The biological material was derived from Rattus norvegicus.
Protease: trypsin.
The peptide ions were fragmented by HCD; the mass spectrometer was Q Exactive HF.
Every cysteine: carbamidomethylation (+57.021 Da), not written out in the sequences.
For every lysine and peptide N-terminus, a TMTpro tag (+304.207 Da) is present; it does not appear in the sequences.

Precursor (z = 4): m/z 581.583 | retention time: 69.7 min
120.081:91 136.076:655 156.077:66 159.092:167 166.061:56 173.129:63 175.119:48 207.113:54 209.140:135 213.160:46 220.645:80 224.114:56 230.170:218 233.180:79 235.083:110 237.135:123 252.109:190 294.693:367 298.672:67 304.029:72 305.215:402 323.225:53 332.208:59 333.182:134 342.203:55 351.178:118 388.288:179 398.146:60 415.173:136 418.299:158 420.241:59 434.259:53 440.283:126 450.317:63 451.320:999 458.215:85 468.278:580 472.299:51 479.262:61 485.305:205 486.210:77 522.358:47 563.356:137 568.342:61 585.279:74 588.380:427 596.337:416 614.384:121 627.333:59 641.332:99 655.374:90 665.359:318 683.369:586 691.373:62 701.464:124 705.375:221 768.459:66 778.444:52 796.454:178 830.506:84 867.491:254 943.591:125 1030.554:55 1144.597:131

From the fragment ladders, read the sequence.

The neutral mass is 2322.303 Da for the 4+ precursor at m/z 581.583.

The y series goes from the C-terminus, and its starting value is water plus a proton (19.018):
y1 451.320: +432.302 = K(+304.21)
y2 588.380: +137.060 = H
y3 701.464: +113.084 = L/I
y4 830.506: +129.042 = E
y5 943.591: +113.085 = L/I
The last y ion falls 1379.72 short of MH+, which corresponds to an unread stretch

b series, read from the N-terminus, beginning at a proton (1.007):
b1 468.278: +467.271 = Y with the terminal +304.21
b2 596.337: +128.059 = Q
b3 683.369: +87.032 = S
b4 796.454: +113.085 = L/I
b5 867.491: +71.037 = A
b6 1030.554: +163.063 = Y
b7 1144.597: +114.043 = N

The complement of y 943.591 lies 236.13 from b 1144.597: possibly H + V

What the steps support is YQSLAYN[236.13 Da]LELHK; they leave the rest open. L = Leu or Ile.

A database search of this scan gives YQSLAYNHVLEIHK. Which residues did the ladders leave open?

236.13 Da is HV, whose residues add up to 236.127.
Peptide mass: 2322.298 Da (calculated).

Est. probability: 99%
Peak assignments:
451.320 → y1
136.076 → Y immonium
683.369 → b3
468.278 → b1
588.380 → y2
596.337 → b2
305.215 → whole tag
294.693 → y2^2+
665.359 → b3-H2O
867.491 → b5
252.109 → internal-NH
796.454 → b4
415.173 → internal-YNH
209.140 → internal-HV-CO
1144.597 → b7
440.283 → a1
943.591 → y5
701.464 → y3
237.135 → internal-HV
351.178 → internal-NHV
641.332 → b8^2+
655.374 → a3
830.506 → y4
486.210 → internal-AYNH
768.459 → a4
568.342 → a2
479.262 → internal-HVLE
224.114 → internal-NH-CO
342.203 → internal-VLE
1030.554 → b6
778.444 → b4-H2O
472.299 → y5^2+
213.160 → internal-VL